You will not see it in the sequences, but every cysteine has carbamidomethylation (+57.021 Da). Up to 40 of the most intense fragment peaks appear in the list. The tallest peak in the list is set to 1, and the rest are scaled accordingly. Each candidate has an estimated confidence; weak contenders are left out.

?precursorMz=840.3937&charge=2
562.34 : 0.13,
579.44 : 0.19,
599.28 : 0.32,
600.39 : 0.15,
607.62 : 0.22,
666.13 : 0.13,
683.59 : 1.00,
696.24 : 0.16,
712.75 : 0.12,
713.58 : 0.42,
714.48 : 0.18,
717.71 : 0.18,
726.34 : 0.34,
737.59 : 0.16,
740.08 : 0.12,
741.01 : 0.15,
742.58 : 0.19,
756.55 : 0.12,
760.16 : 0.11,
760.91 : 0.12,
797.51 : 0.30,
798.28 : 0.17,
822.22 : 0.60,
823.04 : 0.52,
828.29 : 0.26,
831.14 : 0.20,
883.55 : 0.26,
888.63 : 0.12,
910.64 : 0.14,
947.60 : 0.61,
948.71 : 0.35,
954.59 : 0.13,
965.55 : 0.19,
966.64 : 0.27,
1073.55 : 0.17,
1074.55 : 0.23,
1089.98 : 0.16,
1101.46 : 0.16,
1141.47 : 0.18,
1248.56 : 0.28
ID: GYEWAYLAM(+15.99)FPSTK
Chance of being right: 0.99
PTMs: oxidation on M9; Chemical formula: C80H110N16O22S; Bond coverage: 7 of 13; From protein: Stress-response A/B barrel domain-containing protein (KP509_24G007900, A0A8T2RT43); Location: 235-248; Measured neutral mass: 1678.773 Da; Order not fixed by the main ion series: G1-E3, W4-A5, P11-K14
Fragment annotation:
562.34  y5-NH3
579.44  y5
666.13  y11++
726.34  y6
797.51  y7
883.55  b7
910.64  y8
954.59  b8
1073.55  y9
1101.46  b9
1248.56  b10

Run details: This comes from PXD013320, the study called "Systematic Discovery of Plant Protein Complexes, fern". Biological source: Ceratopteris richardii. The protein sample was treated with trypsin for digestion. Measurements were performed with Orbitrap Fusion as the instrument. Fragment masses are of low resolution, good to about 0.5 m/z.